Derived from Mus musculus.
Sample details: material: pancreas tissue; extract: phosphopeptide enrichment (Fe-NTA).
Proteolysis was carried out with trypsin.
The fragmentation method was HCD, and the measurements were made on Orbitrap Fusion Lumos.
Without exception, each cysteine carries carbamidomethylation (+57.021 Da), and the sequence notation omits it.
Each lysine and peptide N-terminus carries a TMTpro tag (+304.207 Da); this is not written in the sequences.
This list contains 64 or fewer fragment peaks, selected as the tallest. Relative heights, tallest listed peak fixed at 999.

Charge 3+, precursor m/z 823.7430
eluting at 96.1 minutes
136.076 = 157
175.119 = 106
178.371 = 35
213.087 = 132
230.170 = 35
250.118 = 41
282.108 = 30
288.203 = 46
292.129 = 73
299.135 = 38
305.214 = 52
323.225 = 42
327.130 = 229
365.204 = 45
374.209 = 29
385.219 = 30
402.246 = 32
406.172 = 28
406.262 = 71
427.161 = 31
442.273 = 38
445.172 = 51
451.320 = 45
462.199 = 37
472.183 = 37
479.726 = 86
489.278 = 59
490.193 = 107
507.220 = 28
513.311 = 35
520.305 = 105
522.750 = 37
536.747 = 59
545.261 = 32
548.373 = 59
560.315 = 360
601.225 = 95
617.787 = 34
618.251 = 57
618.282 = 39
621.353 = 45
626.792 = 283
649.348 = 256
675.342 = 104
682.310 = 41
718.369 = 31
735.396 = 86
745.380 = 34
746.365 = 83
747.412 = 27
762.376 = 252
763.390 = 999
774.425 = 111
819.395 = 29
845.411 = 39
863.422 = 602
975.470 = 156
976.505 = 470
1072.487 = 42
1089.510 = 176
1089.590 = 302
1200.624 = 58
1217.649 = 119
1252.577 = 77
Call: TNENPDNYQLITSDASNIR
Estimated probability: 99%
Chemical formula: C97[13C]7H166N28[15N]2O39
Calculated monoisotopic mass: 2468.2104 Da
Mass error: -1.3 ppm
Share of listed intensity explained: 78%
Measured neutral mass: 2468.207 Da
Order not fixed by the main ion series: P5-D6
Peak annotations:
136.076 = 157 imm(Y)
175.119 = 106 y1
178.371 = 35 none
213.087 = 132 internal-PD
230.170 = 35 none
250.118 = 41 none
282.108 = 30 none
288.203 = 46 y2
292.129 = 73 internal-YQ
299.135 = 38 none
305.214 = 52 intact tag
323.225 = 42 none
327.130 = 229 internal-NPD
365.204 = 45 none
374.209 = 29 none
385.219 = 30 y3-NH3
402.246 = 32 y3
406.172 = 28 internal-NYQ
406.262 = 71 b1
427.161 = 31 none
442.273 = 38 none
445.172 = 51 none
451.320 = 45 none
462.199 = 37 none
472.183 = 37 none
479.726 = 86 none
489.278 = 59 y4
490.193 = 107 internal-PDNY
507.220 = 28 none
513.311 = 35 none
520.305 = 105 b2
522.750 = 37 none
536.747 = 59 none
545.261 = 32 none
548.373 = 59 none
560.315 = 360 y5
601.225 = 95 none
617.787 = 34 none
618.251 = 57 internal-PDNYQ
618.282 = 39 none
621.353 = 45 a3
626.792 = 283 none
649.348 = 256 b3
675.342 = 104 y6
682.310 = 41 none
718.369 = 31 none
735.396 = 86 a4
745.380 = 34 b4-H2O
746.365 = 83 b4-NH3
747.412 = 27 none
762.376 = 252 y7
763.390 = 999 b4
774.425 = 111 none
819.395 = 29 none
845.411 = 39 y8-H2O
863.422 = 602 y8
975.470 = 156 b6
976.505 = 470 y9
1072.487 = 42 b7-NH3
1089.510 = 176 b7
1089.590 = 302 y10
1200.624 = 58 y11-NH3
1217.649 = 119 y11
1252.577 = 77 b8